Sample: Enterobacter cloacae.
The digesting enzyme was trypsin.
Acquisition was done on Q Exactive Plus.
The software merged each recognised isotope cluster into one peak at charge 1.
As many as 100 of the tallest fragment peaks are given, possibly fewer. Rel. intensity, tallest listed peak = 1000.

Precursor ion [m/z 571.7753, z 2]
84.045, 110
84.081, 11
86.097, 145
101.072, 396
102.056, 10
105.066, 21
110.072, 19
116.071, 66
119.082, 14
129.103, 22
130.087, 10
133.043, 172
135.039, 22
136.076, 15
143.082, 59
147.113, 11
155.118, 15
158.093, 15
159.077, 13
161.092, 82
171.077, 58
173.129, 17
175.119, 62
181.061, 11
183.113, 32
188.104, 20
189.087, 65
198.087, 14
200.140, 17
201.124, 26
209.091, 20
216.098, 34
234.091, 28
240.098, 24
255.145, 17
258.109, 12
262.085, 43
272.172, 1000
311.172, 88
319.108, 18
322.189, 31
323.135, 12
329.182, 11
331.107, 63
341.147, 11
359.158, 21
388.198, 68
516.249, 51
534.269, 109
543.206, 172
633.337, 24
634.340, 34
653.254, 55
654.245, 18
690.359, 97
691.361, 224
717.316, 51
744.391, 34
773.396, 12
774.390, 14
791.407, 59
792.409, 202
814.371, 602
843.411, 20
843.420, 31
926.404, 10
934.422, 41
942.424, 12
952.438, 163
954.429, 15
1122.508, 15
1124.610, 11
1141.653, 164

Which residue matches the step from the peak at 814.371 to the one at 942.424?
The match is glutamine (Q): gap 128.053, residue mass 128.059.

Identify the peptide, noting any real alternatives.
LSQPGGSEDPR
Certainty: 0.99

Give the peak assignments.
  175.119 y1
  272.172 y2
  717.316 y7
  814.371 y8
  942.424 y9
  201.124 b2
  329.182 b3
  158.093 y1-NH3
  255.145 y2-NH3
  183.113 b2-H2O
  311.172 b3-H2O
  173.129 a2
  188.104 int(SQ-CO)
  198.087 int(SQ-H2O)
  216.098 int(SQ)
  543.206 int(PGGSED)
  84.045 immonium E-H2O
  86.097 immonium L/I
  101.072 immonium Q
  102.056 immonium E

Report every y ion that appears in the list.
y1, y2, y7, y8 and y9.